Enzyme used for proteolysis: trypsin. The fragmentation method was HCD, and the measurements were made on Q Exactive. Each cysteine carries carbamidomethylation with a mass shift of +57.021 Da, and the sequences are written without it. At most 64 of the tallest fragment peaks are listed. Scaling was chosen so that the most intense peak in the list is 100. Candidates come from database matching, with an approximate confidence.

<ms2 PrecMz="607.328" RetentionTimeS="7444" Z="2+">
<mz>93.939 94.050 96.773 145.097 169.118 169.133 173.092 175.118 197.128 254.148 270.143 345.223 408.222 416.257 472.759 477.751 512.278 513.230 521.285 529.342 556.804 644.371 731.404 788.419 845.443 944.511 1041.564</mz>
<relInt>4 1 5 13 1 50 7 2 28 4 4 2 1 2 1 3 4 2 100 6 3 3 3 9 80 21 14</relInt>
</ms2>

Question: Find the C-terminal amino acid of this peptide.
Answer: It is arginine (R).

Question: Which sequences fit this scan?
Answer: TAPVGGSDLAGLR
Probability correct: 99%
Lower-ranked matches: n/a

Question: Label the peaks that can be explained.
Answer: 145.097 [a2+]; 169.133 [int. PV-CO]; 173.092 [b2+]; 175.118 [y1+]; 197.128 [int. PV]; 254.148 [int. PVG]; 270.143 [b3+]; 345.223 [y3+]; 408.222 [b5-H2O+]; 416.257 [y4+]; 472.759 [y10++]; 512.278 [y11-H2O++]; 513.230 [int. PVGGSD]; 521.285 [y11++]; 529.342 [y5+]; 556.804 [y12++]; 644.371 [y6+]; 731.404 [y7+]; 788.419 [y8+]; 845.443 [y9+]; 944.511 [y10+]; 1041.564 [y11+]

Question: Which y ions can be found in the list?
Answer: y1, y3, y4, y5, y6, y7, y8, y9, y10, y11 and y12.